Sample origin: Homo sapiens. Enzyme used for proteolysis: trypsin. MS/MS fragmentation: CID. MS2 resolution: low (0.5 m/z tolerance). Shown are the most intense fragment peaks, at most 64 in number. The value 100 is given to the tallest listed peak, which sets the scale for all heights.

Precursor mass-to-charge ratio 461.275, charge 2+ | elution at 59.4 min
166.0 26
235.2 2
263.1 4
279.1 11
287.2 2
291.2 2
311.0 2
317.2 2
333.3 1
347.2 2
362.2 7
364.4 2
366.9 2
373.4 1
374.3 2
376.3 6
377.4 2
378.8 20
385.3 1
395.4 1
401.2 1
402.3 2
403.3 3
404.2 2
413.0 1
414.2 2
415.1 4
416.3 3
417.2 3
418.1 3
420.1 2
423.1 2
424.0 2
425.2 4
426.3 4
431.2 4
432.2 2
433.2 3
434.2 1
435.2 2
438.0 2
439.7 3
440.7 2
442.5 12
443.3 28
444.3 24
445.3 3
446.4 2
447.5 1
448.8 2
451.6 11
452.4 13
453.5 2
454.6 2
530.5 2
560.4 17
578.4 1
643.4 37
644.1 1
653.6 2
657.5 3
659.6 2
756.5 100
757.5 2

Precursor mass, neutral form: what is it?
920.535 Da, obtained as 2 × (m/z − 1.00728).

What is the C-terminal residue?
Phenylalanine, written F.

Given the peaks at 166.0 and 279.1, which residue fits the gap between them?
The peaks are 113.1 apart, matching leucine or isoleucine (L/I) with residue mass 113.1.

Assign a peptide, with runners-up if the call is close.
1. VYVPALIF - 0.98

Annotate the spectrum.
ion	m/z
y1	166.0
b2	263.1
y2	279.1
b3	362.2
a4	431.2
precursor-H2O++	452.4
y5	560.4
b6	643.4
b7	756.5
b7 M+1	757.5